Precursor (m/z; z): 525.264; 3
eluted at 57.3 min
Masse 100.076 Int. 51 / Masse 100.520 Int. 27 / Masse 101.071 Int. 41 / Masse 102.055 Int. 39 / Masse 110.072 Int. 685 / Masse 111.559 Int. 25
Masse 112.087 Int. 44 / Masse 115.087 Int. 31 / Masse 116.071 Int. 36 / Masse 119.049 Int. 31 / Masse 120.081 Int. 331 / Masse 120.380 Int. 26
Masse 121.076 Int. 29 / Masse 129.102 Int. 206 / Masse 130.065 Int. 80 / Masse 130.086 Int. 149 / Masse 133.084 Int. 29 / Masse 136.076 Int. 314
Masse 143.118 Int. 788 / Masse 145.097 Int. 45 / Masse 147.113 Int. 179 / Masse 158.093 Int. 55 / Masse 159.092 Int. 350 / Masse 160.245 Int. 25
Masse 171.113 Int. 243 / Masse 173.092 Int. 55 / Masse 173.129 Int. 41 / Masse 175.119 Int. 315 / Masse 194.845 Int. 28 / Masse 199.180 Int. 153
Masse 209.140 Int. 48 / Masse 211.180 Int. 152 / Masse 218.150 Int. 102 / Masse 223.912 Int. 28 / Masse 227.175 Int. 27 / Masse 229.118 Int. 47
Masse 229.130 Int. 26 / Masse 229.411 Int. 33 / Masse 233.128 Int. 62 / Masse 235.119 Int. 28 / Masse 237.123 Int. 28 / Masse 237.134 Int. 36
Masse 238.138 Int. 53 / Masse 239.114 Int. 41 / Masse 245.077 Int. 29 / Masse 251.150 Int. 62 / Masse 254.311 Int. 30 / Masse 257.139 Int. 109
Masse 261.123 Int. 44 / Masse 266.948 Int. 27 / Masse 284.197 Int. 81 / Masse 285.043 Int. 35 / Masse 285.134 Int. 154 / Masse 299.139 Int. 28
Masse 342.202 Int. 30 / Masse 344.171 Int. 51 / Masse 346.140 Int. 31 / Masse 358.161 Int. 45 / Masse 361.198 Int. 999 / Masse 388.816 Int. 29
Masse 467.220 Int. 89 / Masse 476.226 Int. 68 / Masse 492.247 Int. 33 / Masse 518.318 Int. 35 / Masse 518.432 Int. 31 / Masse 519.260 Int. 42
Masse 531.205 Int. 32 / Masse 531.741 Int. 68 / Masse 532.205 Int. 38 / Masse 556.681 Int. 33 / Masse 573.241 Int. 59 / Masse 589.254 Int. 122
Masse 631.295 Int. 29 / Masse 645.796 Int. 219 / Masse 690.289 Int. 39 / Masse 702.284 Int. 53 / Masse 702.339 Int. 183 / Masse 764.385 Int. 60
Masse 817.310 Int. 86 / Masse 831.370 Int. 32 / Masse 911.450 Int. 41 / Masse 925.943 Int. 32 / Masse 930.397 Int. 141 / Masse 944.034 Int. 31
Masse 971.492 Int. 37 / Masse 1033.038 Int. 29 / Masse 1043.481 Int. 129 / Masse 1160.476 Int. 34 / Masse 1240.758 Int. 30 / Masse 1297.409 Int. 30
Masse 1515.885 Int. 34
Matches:
1. GLLLDEWRDDWR, 0.99
Modifications: none; Chemical formula: C71H104N20O21; Calculated mass: 1572.7685 Da; Matched intensity: 47%; Bond coverage: 8 of 11; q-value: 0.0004
Peak labels: [(102.055, "imm E"), (112.087, "imm R-NH3"), (143.118, "a2+"), (158.093, "y1-NH3+"), (159.092, "imm W"), (171.113, "b2+"), (175.119, "y1+"), (199.180, "int. LL-CO"), (227.175, "int. LL"), (229.118, "int. LD"), (245.077, "int. DE"), (284.197, "b3+"), (342.202, "int. LLD"), (344.171, "y2-NH3+"), (358.161, "int. LDE"), (361.198, "y2+"), (467.220, "y6++"), (476.226, "y3+"), (519.260, "p-H2O+++"), (531.741, "y7++"), (573.241, "y4-H2O+"), (589.254, "y8++"), (645.796, "y9++"), (702.339, "y10++"), (1160.476, "y8-NH3+")]

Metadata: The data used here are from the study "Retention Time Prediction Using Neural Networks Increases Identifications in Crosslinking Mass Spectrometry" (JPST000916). The sample originates from Escherichia coli. Sample conditions: strain: K-12 BW25113; material: cell lysate (soluble high molecular weight proteome); treatment: crosslinked with disuccinimidyl suberate; extract: SEC fractions pooled, SCX and hSAX fractionation; fraction: SCX 18, hSAX 10. Digest: trypsin. What were the spectra measured on? Q Exactive.